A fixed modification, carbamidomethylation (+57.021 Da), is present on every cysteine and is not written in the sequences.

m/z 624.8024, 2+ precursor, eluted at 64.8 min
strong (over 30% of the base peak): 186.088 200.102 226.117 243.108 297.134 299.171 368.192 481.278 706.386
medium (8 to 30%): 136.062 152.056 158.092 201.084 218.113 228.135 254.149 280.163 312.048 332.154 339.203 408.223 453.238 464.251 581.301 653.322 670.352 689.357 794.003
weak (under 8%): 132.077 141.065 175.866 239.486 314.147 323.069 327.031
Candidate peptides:
  NAIS[Phospho]LPQLNQA [0.99]
Formula: C50H86N15O20P | Monoisotopic mass: 1247.5911 Da | Mass error: -0.7 ppm | Share of listed intensity explained: 74% | Bonds covered: 5 of 10 | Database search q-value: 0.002 | Source protein: Cdc42 effector protein 1 (CDC42EP1, Q00587) | Organism: Homo sapiens | Precursor neutral mass: 1247.590 Da | Specificity: one end was not made by the enzyme | Stretches of unproven order: N1-A2, S4-L5, P6-L8, Q10-A11
Fragment annotation: 218.113 y2, 332.154 y3, 670.352 y6, 186.088 b2, 299.171 b3, 200.102 y2-H2O, 201.084 y2-NH3, 314.147 y3-H2O, 653.322 y6-NH3, 368.192 b4-H3PO4, 481.278 b5-H3PO4, 706.386 b7-H3PO4, 158.092 a2, 226.117 internal PQ, 228.135 internal LN, 243.108 internal NQ, 339.203 internal LPQ, 581.301 internal PQLNQ

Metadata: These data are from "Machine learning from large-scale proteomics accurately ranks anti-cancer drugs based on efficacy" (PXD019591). The sample comes from Homo sapiens. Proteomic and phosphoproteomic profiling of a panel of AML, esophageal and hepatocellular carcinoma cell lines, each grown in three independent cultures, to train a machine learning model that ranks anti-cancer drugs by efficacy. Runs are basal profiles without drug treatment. The sample: material: cancer cell line. Proteolysis: trypsin. Source instrument: Q Exactive Plus.